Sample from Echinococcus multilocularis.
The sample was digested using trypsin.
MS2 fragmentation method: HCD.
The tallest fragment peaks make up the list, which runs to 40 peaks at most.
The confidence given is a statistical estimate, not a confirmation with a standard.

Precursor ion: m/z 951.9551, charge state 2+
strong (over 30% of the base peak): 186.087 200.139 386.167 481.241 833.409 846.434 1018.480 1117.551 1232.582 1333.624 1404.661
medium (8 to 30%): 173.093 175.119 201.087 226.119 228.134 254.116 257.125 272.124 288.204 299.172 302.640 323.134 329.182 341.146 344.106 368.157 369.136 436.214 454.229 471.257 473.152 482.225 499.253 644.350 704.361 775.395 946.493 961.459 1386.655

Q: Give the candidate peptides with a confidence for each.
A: EAANIATDVGDAAGTEELR, 0.99

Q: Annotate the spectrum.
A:
a_2+	173.09
y_1+	175.12
internal AN	186.09
internal NI-CO	200.14
b_2+	201.09
internal NI	228.13
b_3-H2O+	254.12
internal AAN	257.13
b_3+	272.12
y_2+	288.20
internal ANI	299.17
b_4-H2O+	368.16
b_4+	386.17
a_5+	471.26
b_5-NH3+	482.23
b_5+	499.25
y_6+	704.36
y_7+	775.40
y_8+	846.43
y_9+	961.46
y_10+	1018.48
y_11+	1117.55
y_12+	1232.58
y_13+	1333.62
y_14-H2O+	1386.66
y_14+	1404.66

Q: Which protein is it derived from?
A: Talin 2 (EmuJ_001166200, A0A068XTY4), residues 2699 to 2717.

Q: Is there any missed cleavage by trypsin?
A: The peptide contains none.

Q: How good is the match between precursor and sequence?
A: Against the calculated m/z of 951.9556, the error is -0.5 ppm.

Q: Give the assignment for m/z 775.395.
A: You are looking at y_7+ at m/z 775.395, which corresponds to the last 7 residues (AGTEELR), charge 1+.